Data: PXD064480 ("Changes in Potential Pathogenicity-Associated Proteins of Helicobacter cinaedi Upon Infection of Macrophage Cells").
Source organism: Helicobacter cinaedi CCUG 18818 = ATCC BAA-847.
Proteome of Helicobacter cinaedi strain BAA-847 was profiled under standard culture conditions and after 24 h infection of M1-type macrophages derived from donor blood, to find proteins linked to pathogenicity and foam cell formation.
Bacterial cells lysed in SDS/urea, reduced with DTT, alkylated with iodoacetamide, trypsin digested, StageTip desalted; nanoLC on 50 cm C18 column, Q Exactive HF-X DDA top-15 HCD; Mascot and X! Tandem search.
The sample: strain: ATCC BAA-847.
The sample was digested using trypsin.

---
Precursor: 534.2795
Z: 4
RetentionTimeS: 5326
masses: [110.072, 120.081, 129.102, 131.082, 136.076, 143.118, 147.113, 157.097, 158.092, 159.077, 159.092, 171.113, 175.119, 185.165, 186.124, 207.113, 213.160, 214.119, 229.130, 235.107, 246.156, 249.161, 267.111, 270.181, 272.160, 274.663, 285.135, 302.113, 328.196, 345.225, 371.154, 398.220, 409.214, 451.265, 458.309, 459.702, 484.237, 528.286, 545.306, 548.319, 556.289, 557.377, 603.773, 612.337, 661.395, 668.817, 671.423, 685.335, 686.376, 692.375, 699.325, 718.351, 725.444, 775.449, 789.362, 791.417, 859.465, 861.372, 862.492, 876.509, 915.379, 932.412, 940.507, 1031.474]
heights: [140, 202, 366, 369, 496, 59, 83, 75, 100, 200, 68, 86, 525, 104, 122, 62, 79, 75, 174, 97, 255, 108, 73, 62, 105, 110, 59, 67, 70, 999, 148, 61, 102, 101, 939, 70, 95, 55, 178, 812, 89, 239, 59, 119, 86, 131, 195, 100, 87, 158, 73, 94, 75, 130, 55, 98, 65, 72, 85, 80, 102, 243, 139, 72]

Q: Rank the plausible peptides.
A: {"SAIFHEN(+0.98)DKSAYVNVLVAR": "fairly high"}

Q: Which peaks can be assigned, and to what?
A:
110.072,imm H
120.081,imm F
131.082,a(2)
136.076,imm Y
143.118,internal VA-CO
158.092,y(1)-NH3
159.077,b(2)
171.113,internal VA
175.119,y(1)
185.165,internal VL-CO
186.124,internal VN-CO
207.113,internal AY-CO
213.160,internal VL
214.119,internal VN
229.130,y(2)-NH3
235.107,internal AY
246.156,y(2)
267.111,internal HE
272.160,b(3)
285.135,internal FH
328.196,y(3)-NH3
345.225,y(3)
398.220,internal IFH
458.309,y(4)
556.289,b(5)
557.377,y(5)
671.423,y(6)
685.335,b(6)
789.362,b(14)^2
915.379,b(8)

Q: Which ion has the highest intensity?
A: What appears at m/z 345.225 is y(3), namely the last 3 residues (VAR), charge 1+.

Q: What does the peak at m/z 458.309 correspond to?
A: m/z 458.309 is due to y(4), that is, the last 4 residues (LVAR), charge 1+.

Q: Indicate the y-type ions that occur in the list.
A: y1, y2, y3, y4, y5 and y6.